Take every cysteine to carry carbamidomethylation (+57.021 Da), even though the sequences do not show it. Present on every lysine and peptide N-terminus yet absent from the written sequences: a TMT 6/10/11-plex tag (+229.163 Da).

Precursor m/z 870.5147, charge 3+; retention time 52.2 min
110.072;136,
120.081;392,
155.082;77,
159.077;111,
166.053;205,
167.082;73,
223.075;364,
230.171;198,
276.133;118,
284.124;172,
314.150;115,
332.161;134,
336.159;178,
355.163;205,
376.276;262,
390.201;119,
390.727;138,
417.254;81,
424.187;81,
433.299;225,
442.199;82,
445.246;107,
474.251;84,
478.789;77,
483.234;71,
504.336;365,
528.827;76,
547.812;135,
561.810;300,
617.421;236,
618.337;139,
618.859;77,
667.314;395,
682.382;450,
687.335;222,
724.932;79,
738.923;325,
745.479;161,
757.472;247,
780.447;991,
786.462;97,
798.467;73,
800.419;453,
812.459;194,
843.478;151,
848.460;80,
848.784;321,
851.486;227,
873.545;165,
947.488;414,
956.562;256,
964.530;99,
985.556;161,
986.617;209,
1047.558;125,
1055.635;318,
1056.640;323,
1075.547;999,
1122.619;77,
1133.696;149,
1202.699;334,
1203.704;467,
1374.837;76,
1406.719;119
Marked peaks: {"y1": 376.276, "y2": 433.299, "y3": 504.336, "y4": 617.421, "y5": 745.479, "y6": 873.545, "y7": 986.617, "y8": 1133.696, "y10": 1374.837, "b7": 985.556, "b8": 1122.619, "b8^2+": 561.810, "b10^2+": 682.382, "b11^2+": 738.923, "b12^2+": 812.459, "imm. H": 110.072, "imm. F": 120.081, "intact tag": 230.171}
First choice: ALVQTQDHLQLFLQQLAGK
Reliability: 0.99
Chemical formula: C113[13C]8H199N29[15N]2O32
Theoretical neutral mass: 2608.5107 Da
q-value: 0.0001
From protein: ER membrane protein complex subunit 1 (Emc1, A0A8I5ZYA8)
Location: 421-439
Order not fixed by the main ion series: A1-D7
Likely also present: ISNLEGLVFPGEASLAPGSYK (3+), giving y5 780.447, b5 786.462, b6 843.478, y6 851.486, b7 956.562, b8 1055.635, b9 1202.699

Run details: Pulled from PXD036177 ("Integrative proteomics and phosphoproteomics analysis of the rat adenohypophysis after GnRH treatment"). The sample comes from Rattus norvegicus. Recorded for this sample: material: adenohypophysis; multiplexed conditions: negative control and GnRH (gonadorelin) treated. Proteins were proteolysed with trypsin. The mass spectrometer used was Q Exactive HF, with HCD as the fragmentation method.